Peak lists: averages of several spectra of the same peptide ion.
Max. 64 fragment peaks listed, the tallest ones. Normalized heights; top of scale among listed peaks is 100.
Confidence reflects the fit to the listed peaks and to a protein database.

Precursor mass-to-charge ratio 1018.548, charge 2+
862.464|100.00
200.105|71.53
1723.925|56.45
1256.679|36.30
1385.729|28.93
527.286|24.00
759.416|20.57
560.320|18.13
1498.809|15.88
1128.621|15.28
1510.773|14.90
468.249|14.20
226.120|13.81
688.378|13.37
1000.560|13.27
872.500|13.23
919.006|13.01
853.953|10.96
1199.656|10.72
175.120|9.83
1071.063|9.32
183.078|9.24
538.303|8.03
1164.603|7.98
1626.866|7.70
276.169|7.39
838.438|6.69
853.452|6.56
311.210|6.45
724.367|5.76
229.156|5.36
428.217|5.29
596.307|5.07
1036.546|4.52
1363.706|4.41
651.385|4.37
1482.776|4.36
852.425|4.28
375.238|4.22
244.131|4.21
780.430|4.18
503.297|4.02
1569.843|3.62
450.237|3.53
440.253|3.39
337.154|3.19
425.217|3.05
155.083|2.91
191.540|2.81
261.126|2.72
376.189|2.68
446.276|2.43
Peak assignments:
  175.120 y1 +R
  276.169 y2 +T
  375.238 y3 +V
  446.276 y4 +A
  503.297 y5 +G
  560.320 y6 +G
  688.378 y7 +Q
  759.416 y8 +A
  872.500 y9 +L
  1000.560 y10 +Q
  1128.621 y11 +Q
  1199.656 y12 +A
  1256.679 y13 +G
  1385.729 y14 +E
  1498.809 y15 +L
  1569.843 y16 +A
  1626.866 y17 +G
  1723.925 y18 +P
  862.464 y18^2
  919.006 y19^2 +I
  200.105 b2 +AQ
  538.303 b6
  651.385 b7 +L
  780.430 b8 +E
  1036.546 b11 +GAQ
  1164.603 b12 +Q
  853.452 y18-18^2
  853.953 y18-17^2
  183.078 b2-17
  450.237 b5-17
  155.083 internal PG
  226.120 internal PGA
  468.249 internal PGALE
Likeliest peptide: AQIPGALEGAQQLAQGGAVTR (99%)
PTMs: none; Calculated mass: 2035.0811 Da; Intensity explained: 83%; Bonds covered: 19 of 20; Residues the ladder does not order: A1-Q2

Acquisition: The sample was taken from Escherichia coli. Which fragmentation method? HCD.